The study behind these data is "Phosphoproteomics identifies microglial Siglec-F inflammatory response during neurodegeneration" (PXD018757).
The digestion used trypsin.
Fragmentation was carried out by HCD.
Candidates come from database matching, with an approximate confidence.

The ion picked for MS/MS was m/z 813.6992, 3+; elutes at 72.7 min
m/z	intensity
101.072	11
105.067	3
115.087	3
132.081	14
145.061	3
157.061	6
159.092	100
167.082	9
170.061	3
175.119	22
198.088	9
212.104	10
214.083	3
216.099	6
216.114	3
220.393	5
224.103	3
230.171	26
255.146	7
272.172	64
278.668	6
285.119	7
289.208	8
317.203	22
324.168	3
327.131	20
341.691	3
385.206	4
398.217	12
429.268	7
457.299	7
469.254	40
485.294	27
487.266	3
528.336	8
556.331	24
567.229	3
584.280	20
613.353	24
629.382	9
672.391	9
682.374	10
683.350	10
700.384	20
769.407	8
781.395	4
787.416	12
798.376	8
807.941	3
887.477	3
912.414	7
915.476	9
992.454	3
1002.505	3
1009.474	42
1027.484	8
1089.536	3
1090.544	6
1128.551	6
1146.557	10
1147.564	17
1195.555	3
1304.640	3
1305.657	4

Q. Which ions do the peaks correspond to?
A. 175.119: y(1) +R | 272.172: y(2) +P | 567.229: y(5) +AGS[Phospho] | 317.203: b(1) +[TMT6plex]-S | 485.294: b(3) +PA | 556.331: b(4) +A | 613.353: b(5) +G | 700.384: b(6) +S | 787.416: b(7) +S | 915.476: b(8) +Q | 1002.505: b(9) +S | 1089.536: b(10) +S | 1146.557: b(11) +G | 255.146: y(2)-17 | 398.217: y(4)-98 | 469.254: y(5)-98 | 584.280: y(6)-98 | 683.350: y(7)-98 | 798.376: y(8)-98 | 912.414: y(9)-98 | 1009.474: y(10)-98 | 1195.555: y(11)-98 | 682.374: b(6)-18 | 769.407: b(7)-18 | 1128.551: b(11)-18 | 289.208: a(1) | 457.299: a(3) | 528.336: a(4) | 672.391: a(6) | 887.477: a(8) | 145.061: int. GS | 198.088: int. SQ-18 | 212.104: int. PN | 216.099: int. SQ | 327.131: int. PND | 101.072: immonium Q | 159.092: immonium W | 230.171: whole tag

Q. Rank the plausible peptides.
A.
- [TMT6plex]-SPAAGSSQSSGWPNDVDAGS[Phospho]PR	99%